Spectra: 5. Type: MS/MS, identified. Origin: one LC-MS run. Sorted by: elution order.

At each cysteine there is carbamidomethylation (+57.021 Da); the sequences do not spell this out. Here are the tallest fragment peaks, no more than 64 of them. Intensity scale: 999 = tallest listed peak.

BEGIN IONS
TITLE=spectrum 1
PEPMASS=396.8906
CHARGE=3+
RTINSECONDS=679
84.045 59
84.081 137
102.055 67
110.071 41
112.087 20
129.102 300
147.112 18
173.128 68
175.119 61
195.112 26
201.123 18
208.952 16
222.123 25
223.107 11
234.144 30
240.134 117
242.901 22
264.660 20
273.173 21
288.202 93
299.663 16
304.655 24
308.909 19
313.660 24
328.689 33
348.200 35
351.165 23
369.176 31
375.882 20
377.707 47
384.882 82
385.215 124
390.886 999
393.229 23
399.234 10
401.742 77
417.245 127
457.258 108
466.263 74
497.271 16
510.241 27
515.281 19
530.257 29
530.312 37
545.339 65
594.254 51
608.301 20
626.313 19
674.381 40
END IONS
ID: EKEKEKELR (firm, 99%)
Mods: none
Molecular formula: C50H89N15O18
Mass error: -0.9 ppm
Bond coverage: 8 of 8
Assignments:
- y1, 175.12
- y2, 288.20
- y3, 417.25
- y4, 545.34
- y4 2+, 273.17
- y5, 674.38
- y6 2+, 401.74
- y7 2+, 466.26
- y8 2+, 530.31
- b4, 515.28
- y3-H2O, 399.23
- y4-NH3 2+, 264.66
- y5-H2O 2+, 328.69
- y6-NH3 2+, 393.23
- y7-H2O 2+, 457.26
- b2-H2O, 240.13
- b3-H2O, 369.18
- b4-H2O, 497.27
- b5-H2O, 626.31
- b5-H2O 2+, 313.66
- b6-H2O 2+, 377.71
- a1, 102.06
- p-H2O 3+, 390.89
- Imm-E-H2O, 84.05
- Imm-K-NH3, 84.08
- Imm-R-NH3, 112.09

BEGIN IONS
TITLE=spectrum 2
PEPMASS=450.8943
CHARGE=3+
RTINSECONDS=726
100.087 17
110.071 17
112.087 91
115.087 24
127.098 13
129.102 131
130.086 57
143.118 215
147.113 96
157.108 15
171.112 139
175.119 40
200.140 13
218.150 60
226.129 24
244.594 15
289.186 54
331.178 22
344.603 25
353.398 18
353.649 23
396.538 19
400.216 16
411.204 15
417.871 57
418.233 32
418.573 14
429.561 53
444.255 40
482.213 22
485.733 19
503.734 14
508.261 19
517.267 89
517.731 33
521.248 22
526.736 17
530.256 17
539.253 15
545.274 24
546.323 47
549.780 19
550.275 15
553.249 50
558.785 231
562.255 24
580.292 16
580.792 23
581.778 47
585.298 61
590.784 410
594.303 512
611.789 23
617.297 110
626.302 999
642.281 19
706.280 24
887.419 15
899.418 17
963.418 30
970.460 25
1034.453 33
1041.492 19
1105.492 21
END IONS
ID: VAM[Oxidation]SREDKEAAK (firm, 99%)
Mods: oxidation on M3
Molecular formula: C54H95N17O21S
Mass error: +0.1 ppm
Bond coverage: 9 of 11
Assignments:
- y1, 147.11
- y2, 218.15
- y3, 289.19
- y4, 418.23
- y5, 546.32
- y6 2+, 331.18
- y9 2+, 517.27
- y10 2+, 590.78
- y11 2+, 626.30
- y11 3+, 417.87
- b2, 171.11
- y1-H2O, 129.10
- y1-NH3, 130.09
- y2-H2O, 200.14
- y4-H2O, 400.22
- y9-H2O 2+, 508.26
- y10-CH4SO 2+, 558.79
- y10-H2O 2+, 581.78
- y11-CH4SO 2+, 594.30
- y11-H2O 2+, 617.30
- a2, 143.12
- p-CH4SO 3+, 429.56
- Imm-R-NH3, 112.09

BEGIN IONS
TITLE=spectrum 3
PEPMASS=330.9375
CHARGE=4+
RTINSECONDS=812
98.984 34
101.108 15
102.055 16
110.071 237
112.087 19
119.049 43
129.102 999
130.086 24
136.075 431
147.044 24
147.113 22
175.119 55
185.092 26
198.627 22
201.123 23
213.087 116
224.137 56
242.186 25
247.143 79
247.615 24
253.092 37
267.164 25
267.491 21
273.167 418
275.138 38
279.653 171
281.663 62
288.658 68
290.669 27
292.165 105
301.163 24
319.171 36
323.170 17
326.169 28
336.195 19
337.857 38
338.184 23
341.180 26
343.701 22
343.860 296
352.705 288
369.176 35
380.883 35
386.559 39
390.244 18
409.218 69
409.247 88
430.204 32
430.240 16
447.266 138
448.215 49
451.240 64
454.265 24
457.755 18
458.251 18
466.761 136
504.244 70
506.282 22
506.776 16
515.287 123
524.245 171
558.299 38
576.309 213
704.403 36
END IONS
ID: YKPDLKEGSRK (firm, 99%)
Mods: none
Molecular formula: C58H97N17O18
Mass error: +0.9 ppm
Bond coverage: 9 of 10
Assignments:
- y1, 147.11
- y3, 390.24
- y4, 447.27
- y4 2+, 224.14
- y5, 576.31
- y5 2+, 288.66
- y6, 704.40
- y6 2+, 352.71
- y7 2+, 409.25
- y7 3+, 273.17
- y8 2+, 466.76
- y9 2+, 515.29
- y9 3+, 343.86
- y10 3+, 386.56
- b2, 292.17
- b4, 504.24
- y1-H2O, 129.10
- y1-NH3, 130.09
- y4-NH3, 430.24
- y5-H2O, 558.30
- y5-H2O 2+, 279.65
- y6-H2O 2+, 343.70
- y8-H2O 2+, 457.76
- y8-NH3 2+, 458.25
- y9-H2O 2+, 506.28
- y9-NH3 2+, 506.78
- b2-NH3, 275.14
- int. PD-CO, 185.09
- int. PD, 213.09
- int. LK, 242.19
- int. GSR, 301.16
- int. PDL, 326.17
- int. KPD, 341.18
- int. EGSR, 430.20
- int. KPDL, 454.27
- Imm-K, 101.11
- Imm-E, 102.06
- Imm-R-NH3, 112.09
- Imm-Y, 136.08

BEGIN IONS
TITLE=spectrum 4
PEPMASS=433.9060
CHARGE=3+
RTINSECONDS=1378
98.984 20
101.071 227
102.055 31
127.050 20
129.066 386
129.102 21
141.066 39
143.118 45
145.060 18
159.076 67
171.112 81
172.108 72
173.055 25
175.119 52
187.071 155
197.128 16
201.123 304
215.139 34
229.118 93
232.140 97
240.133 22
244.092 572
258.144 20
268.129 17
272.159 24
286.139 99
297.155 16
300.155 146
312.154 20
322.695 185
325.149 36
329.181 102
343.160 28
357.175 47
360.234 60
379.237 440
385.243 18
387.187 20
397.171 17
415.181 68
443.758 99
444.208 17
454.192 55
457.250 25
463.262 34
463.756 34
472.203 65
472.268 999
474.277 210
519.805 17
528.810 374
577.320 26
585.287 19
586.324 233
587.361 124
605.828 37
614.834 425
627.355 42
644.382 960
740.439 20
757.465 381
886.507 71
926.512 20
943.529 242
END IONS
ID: AGDLGEIGLNKGR (firm, 99%)
Mods: none
Molecular formula: C54H94N18O19
Mass error: +1.5 ppm
Bond coverage: 12 of 12
Assignments:
- y1, 175.12
- y2, 232.14
- y3, 360.23
- y4, 474.28
- y5, 587.36
- y6, 644.38
- y6 2+, 322.70
- y7, 757.47
- y7 2+, 379.24
- y8, 886.51
- y8 2+, 443.76
- y9, 943.53
- y9 2+, 472.27
- y10 2+, 528.81
- y11 2+, 586.32
- y12 2+, 614.83
- b2, 129.07
- b3, 244.09
- b4, 357.18
- y3-NH3 2+, 172.11
- y4-NH3, 457.25
- y6-NH3, 627.36
- y7-NH3, 740.44
- y9-NH3, 926.51
- y9-H2O 2+, 463.26
- y9-NH3 2+, 463.76
- y10-H2O 2+, 519.81
- y11-H2O 2+, 577.32
- y12-H2O 2+, 605.83
- a2, 101.07
- a4, 329.18
- int. LG-CO, 143.12
- int. GD-CO, 145.06
- int. GE-CO, 159.08
- int. LG, 171.11
- int. GD, 173.06
- int. GE, 187.07
- int. DL-CO, 201.12
- int. DL, 229.12
- int. GDL, 286.14
- int. LGE, 300.16
- int. GDLG, 343.16
- int. DLGE, 415.18
- Imm-E, 102.06

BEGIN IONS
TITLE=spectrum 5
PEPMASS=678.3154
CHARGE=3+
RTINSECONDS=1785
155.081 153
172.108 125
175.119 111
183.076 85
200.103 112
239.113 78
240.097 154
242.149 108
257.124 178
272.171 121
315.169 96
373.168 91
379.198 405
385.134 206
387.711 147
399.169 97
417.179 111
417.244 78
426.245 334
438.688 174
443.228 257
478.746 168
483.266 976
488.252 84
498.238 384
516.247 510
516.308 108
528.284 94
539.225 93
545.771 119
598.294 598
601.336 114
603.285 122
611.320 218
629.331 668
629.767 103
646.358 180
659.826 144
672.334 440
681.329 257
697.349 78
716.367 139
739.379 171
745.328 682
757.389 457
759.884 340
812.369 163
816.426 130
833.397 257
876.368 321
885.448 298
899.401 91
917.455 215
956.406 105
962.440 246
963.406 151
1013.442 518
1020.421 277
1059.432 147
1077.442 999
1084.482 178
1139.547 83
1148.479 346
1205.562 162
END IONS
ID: TPMSVLQQAGGSMM[Oxidation]DGPGPR (firm, 98%)
Mods: oxidation on M14
Molecular formula: C82H137N25O29S3
Mass error: +3.3 ppm
Bond coverage: 15 of 19
Assignments:
- y1, 175.12
- y2, 272.17
- y4, 426.25
- y5, 483.27
- y6, 598.29
- y7, 745.33
- y7 2+, 373.17
- y8, 876.37
- y8 2+, 438.69
- y9, 963.41
- y10, 1020.42
- y11, 1077.44
- y11 2+, 539.23
- y12, 1148.48
- b4, 417.18
- b5, 516.25
- b6, 629.33
- b7, 757.39
- b8, 885.45
- y7-CH4SO, 681.33
- y8-CH4SO, 812.37
- y9-CH4SO, 899.40
- y11-CH4SO, 1013.44
- y11-H2O, 1059.43
- y12-CH4SO, 1084.48
- y13-H2O 2+, 629.77
- b4-H2O, 399.17
- b5-H2O, 498.24
- b6-H2O, 611.32
- b7-H2O, 739.38
- b12-H2O, 1139.55
- a5, 488.25
- a6, 601.34
- int. GP, 155.08
- int. QA-CO, 172.11
- int. QA, 200.10
- int. LQ, 242.15
- int. QQ, 257.12
- int. PMSVL, 528.28

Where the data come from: This sample is of Homo sapiens origin. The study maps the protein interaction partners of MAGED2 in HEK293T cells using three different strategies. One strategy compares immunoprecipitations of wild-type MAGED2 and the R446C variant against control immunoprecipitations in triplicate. Sample details: strain: HEK293T; material: cells. Digestion of the proteins employed trypsin. The fragmentation method was HCD.